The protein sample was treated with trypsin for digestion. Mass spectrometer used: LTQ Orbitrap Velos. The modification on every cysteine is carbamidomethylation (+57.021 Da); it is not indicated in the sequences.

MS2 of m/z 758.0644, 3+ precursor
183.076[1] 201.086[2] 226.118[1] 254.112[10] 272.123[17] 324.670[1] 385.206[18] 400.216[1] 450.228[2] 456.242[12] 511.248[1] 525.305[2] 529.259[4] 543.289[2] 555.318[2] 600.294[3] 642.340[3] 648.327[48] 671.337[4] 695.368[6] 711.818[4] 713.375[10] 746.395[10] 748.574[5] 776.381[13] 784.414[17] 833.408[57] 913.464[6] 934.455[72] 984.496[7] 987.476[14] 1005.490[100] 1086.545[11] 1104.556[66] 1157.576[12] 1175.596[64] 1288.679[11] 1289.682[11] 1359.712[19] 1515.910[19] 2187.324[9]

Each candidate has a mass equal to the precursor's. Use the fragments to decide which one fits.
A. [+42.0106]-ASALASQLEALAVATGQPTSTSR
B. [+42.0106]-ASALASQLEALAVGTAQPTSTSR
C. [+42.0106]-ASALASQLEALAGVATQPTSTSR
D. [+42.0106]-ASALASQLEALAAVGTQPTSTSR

[+42.0106]-ASALASQLEALAVATGQPTSTSR, choice A. b and y ion matches: 19 for A, 17 for B, 16 for C and 17 for D.

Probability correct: 99%
Annotated peaks: b(2)-H2O (183.076) | b(2) (201.086) | QP internal (226.118) | b(3)-H2O (254.112) | b(3) (272.123) | y(6) 2+ (324.670) | b(4) (385.206) | LASQ internal (400.216) | y(4) (450.228) | b(5) (456.242) | y(6) (648.327) | b(7) (671.337) | y(7) (776.381) | b(8) (784.414) | y(8) (833.408) | b(9) (913.464) | y(9) (934.455) | b(10) (984.496) | y(10)-H2O (987.476) | y(10) (1005.490) | y(11)-H2O (1086.545) | y(11) (1104.556) | y(12)-H2O (1157.576) | y(12) (1175.596) | y(13) (1288.679) | y(13) isotope (1289.682) | y(14) (1359.712)